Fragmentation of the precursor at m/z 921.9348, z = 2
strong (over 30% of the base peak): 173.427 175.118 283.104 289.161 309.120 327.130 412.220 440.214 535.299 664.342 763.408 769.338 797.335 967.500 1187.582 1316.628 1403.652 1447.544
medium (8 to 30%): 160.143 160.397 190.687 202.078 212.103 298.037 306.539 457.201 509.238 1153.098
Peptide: (-17.03)-QTNLSEGYGFVEFVNR
Probability correct: 0.99
Modifications: cyclisation to pyroglutamate on the N-terminus | Monoisotopic mass: 1841.8584 Da | Mass error: -1.8 ppm | Share of listed intensity explained: 65% | Observed mass: 1841.855 Da
Peak labels: 175.118 = y1 +R, 289.161 = y2 +N, 535.299 = y4 +FV, 664.342 = y5 +E, 763.408 = y6 +V, 967.500 = y8 +GF, 1187.582 = y10 +GY, 1316.628 = y11 +E, 1403.652 = y12 +S, 327.130 = b3 +(-17.03)-QTN, 440.214 = b4 +L, 309.120 = b3-H2O, 509.238 = b5-H2O, 412.220 = a4

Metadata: Digestion enzyme: trypsin. Spectra were recorded on Orbitrap Fusion using HCD fragmentation.